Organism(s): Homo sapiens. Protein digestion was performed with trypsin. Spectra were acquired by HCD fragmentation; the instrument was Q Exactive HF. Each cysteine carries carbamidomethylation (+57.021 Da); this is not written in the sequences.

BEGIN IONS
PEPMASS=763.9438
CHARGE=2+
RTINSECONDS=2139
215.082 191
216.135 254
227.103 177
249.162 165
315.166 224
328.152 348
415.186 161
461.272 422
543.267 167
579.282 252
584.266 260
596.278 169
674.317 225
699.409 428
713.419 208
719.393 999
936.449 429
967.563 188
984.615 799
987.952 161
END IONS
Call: TPESKPTILVK[Lactyl]NK [moderate]; or TPESKPTILVKNK[Lactyl] [very weak]
The doubt is over which residue is modified.
Ions assigned (top candidate):
ion	m/z
y3	461.272
y8	984.615
y12²⁺	713.419
b3	328.152
b4	415.186
b5	543.267
b9	967.563